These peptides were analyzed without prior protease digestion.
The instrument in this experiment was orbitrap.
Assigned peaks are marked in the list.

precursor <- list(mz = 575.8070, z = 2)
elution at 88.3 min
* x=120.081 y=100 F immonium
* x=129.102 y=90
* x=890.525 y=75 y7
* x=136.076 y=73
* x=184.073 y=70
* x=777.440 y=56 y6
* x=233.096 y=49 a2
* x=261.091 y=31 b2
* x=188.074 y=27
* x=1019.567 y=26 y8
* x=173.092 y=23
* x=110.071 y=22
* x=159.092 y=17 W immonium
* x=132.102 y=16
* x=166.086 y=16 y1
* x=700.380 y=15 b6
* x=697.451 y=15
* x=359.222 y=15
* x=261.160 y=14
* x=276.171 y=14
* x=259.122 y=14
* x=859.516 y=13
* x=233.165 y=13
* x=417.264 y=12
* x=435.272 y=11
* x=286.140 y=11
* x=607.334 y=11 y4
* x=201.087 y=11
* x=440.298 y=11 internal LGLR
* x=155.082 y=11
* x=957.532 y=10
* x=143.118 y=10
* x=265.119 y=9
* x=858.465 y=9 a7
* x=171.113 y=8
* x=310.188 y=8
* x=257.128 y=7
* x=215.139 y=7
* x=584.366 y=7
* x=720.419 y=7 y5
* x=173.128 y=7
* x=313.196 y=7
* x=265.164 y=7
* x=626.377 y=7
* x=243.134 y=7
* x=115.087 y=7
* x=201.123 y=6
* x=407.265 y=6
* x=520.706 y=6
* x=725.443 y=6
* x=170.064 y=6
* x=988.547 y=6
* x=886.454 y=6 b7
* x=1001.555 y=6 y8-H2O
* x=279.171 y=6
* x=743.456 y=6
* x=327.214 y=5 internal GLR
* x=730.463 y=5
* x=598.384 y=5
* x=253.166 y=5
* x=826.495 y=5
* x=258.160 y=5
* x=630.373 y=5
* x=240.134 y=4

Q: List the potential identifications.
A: MELGLRWVF
Estimated confidence: 0.99